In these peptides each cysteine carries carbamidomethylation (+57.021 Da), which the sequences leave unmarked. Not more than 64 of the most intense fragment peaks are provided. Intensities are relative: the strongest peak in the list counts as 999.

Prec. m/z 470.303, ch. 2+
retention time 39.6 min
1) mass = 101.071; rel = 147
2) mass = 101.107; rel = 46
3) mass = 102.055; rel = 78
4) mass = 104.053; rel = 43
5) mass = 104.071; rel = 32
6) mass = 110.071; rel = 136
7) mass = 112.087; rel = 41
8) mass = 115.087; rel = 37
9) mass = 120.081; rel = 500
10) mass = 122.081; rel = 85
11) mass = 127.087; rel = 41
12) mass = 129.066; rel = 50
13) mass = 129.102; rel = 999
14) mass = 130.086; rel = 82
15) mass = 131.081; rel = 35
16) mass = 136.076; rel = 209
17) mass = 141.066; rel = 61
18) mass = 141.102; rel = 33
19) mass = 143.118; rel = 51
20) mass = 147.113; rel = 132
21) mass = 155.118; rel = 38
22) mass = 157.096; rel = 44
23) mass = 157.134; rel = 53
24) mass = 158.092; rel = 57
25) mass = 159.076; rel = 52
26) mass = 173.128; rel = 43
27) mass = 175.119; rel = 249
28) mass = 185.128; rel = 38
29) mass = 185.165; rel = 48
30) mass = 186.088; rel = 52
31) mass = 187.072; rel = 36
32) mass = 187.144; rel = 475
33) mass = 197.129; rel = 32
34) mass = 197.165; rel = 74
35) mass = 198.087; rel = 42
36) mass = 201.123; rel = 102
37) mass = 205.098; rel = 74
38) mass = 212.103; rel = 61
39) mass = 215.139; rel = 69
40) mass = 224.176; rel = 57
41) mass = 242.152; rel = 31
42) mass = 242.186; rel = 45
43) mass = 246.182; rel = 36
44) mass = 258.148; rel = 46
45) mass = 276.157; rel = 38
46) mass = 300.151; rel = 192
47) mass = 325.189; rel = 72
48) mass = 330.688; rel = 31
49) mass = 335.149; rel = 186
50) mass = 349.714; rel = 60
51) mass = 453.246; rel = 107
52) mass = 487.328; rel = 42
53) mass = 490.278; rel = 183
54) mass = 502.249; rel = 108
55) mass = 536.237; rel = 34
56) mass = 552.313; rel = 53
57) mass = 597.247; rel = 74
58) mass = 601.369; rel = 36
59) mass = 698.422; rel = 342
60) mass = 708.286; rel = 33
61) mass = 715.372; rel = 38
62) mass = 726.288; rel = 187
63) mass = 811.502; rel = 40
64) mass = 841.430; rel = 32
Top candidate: KLPNLQVK
Estimated confidence: 0.90
Lower-ranked matches: none close
Modifications: none
Share of listed intensity explained: 31%
Bond coverage: 6 of 7
From protein: Glutamate and aspartate transporter subunit periplasmic-binding component of ABC superfamily (gltI, Q1LRE1)
Organism: Cupriavidus metallidurans
Precursor neutral mass: 938.591 Da
Peptide ends: one end was not made by the enzyme
Annotation: y1 (147.113), y2 (246.182), y4 (487.328), y5 (601.369), y6 (698.422), y6(2+) (349.714), y7 (811.502), b2 (242.186), y1-H2O (129.102), y1-NH3 (130.086), b2-H2O (224.176), a1 (101.107), immonium Q (101.071)

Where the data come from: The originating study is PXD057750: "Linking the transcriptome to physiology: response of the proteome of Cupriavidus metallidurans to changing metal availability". Organism(s): Cupriavidus metallidurans CH34. Recorded for this sample: medium: Tris-buffered mineral salt medium with sodium gluconate. Proteolytic enzyme: trypsin. Fragmentation: HCD; instrument: Orbitrap Exploris 480.